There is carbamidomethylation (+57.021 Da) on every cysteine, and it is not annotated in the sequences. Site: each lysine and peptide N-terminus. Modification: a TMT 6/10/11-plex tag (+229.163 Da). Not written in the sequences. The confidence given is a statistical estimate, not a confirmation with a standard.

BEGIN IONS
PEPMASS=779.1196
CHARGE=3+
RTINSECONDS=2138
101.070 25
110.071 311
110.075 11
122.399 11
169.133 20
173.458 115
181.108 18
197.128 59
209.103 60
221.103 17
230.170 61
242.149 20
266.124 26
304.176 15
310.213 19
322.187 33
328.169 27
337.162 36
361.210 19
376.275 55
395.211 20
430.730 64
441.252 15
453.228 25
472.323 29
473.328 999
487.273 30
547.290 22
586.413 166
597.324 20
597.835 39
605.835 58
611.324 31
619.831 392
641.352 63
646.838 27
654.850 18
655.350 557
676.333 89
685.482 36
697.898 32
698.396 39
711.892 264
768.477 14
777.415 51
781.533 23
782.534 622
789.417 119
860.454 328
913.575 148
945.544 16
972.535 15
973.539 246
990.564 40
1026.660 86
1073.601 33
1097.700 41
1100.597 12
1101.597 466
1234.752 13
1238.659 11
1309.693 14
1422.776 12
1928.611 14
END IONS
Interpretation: MWEIAIQHALMPVIPK 0.99
Mods: only the fixed ones
Elemental formula: C104[13C]8H181N23[15N]2O24S2
Theoretical neutral mass: 2334.3362 Da
Precursor mass error: +0.3 ppm
Organism: Homo sapiens
Precursor neutral mass: 2334.337 Da
Stretches of unproven order: none
Fragment assignments: y_2 = 473.328 | y_5 = 782.534 | b_9++ = 655.350 | b_7 = 1101.597 | b_8++ = 619.831 | b_5 = 860.454 | imm H = 110.071 | b_10++ = 711.892 | b_6 = 973.539 | y_3 = 586.413 | y_6 = 913.575 | b_4 = 789.417 | b_3 = 676.333 | y_7 = 1026.660 | intact tag = 230.170 | int. HA = 209.103 | int. PV = 197.128 | y_1 = 376.275 | b_11++ = 777.415 | y_8 = 1097.700 | y_4 = 685.482 | int. QHA = 337.162 | a_7 = 1073.601 | int. HAL = 322.187 | b_8-NH3++ = 611.324 | b_9-NH3++ = 646.838 | int. MPV = 328.169 | int. QH = 266.124 | imm Q = 101.070 | int. HALM = 453.228 | b_2 = 547.290 | int. IQ = 242.149 | int. PV-CO = 169.133 | int. PVI = 310.213 | b_1 = 361.210 | int. HA-CO = 181.108 | a_6 = 945.544 | int. LMPV = 441.252 | b_9 = 1309.693 | y_9 = 1234.752 | b_10 = 1422.776 | b_8 = 1238.659

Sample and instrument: The sample was taken from Homo sapiens. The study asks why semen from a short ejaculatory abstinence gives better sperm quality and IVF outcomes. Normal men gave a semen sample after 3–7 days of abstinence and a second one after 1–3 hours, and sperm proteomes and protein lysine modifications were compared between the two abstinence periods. The sample: material: sperm from semen; clinical group: normal. Protease used: trypsin. Tandem mass spectra were obtained on Orbitrap Fusion by means of HCD fragmentation.